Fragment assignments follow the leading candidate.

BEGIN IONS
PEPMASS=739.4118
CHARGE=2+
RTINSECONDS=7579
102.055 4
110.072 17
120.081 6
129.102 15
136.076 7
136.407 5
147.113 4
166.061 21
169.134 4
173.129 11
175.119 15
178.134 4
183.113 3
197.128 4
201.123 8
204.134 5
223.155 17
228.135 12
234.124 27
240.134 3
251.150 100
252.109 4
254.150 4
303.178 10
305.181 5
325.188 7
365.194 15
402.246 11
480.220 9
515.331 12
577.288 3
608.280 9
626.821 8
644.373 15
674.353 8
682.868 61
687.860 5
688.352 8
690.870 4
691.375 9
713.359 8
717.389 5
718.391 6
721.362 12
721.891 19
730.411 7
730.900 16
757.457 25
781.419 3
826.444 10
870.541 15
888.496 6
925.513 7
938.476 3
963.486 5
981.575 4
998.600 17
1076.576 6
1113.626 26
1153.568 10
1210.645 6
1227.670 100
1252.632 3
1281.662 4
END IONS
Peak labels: [(175.119, "y1+"), (303.178, "y2+"), (402.246, "y3+"), (515.331, "y4+"), (644.373, "y5+"), (757.457, "y6+"), (870.541, "y7+"), (998.600, "y8+"), (1113.626, "y9+"), (1227.670, "y10+"), (682.868, "y11++"), (251.150, "b2+"), (365.194, "b3+"), (480.220, "b4+"), (608.280, "b5+"), (721.362, "b6+"), (963.486, "b8+"), (1076.576, "b9+"), (981.575, "y8-NH3+"), (1210.645, "y10-NH3+"), (674.353, "y11-NH3++"), (223.155, "a2+"), (730.411, "precursor-H2O++"), (730.900, "precursor-NH3++"), (228.135, "VQ internal"), (252.109, "HN internal"), (102.055, "E immonium"), (110.072, "H immonium")]
Proposed peptide: LHNDQLLEIVQR
Probability correct: 0.99
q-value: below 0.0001
Protein: Golgin-245 (Golgin245, Q9W1R3)
Species: Drosophila melanogaster
Order not shown by the fragments: none

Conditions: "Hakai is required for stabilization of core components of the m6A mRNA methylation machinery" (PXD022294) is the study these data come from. The sample was prepared from Drosophila melanogaster. The sample: strain: S2R+; material: cells; genotype: control knockdown (lacZ dsRNA). Digestion protease: trypsin. Spectra were acquired by HCD fragmentation; the instrument was Q Exactive Plus.